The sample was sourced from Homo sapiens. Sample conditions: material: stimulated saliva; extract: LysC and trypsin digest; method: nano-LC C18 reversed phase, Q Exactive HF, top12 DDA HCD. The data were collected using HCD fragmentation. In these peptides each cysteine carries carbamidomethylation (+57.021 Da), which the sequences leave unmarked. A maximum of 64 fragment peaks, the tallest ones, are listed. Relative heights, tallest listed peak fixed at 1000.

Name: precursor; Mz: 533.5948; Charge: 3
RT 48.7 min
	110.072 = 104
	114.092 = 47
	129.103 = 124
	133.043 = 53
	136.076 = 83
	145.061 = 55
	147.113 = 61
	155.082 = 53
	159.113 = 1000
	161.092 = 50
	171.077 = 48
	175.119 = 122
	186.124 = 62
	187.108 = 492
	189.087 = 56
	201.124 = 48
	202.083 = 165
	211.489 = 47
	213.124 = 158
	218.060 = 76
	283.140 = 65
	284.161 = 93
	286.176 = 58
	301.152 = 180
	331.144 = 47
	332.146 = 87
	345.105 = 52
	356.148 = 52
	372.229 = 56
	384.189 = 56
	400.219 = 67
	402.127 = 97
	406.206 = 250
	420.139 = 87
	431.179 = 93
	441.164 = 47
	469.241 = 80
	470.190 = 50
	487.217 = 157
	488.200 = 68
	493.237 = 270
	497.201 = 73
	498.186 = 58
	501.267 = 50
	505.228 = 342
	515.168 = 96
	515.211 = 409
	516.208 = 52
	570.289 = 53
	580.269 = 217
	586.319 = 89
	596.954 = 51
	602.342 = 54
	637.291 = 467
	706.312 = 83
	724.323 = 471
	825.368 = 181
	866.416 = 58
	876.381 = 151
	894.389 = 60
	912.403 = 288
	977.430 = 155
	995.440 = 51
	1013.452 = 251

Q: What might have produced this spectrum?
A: {"SVVSNVTSTSGSSGSSR": "almost certain, 99%"}

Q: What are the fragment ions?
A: [(175.119, "y1"), (406.206, "y4"), (493.237, "y5"), (580.269, "y6"), (637.291, "y7"), (724.323, "y8"), (825.368, "y9"), (912.403, "y10"), (1013.452, "y11"), (187.108, "b2"), (286.176, "b3"), (586.319, "b6"), (706.312, "y8-H2O"), (894.389, "y10-H2O"), (995.440, "y11-H2O"), (469.241, "b5-H2O"), (159.113, "a2"), (145.061, "int. SG"), (161.092, "int. TS-CO"), (171.077, "int. TS-H2O"), (189.087, "int. TS"), (201.124, "int. VT"), (202.083, "int. SN"), (283.140, "int. VSN-H2O"), (301.152, "int. VSN"), (400.219, "int. VVSN")]

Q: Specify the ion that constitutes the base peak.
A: Assignment for m/z 159.113: a2, i.e. the first 2 residues (SV), charge 1+, minus CO.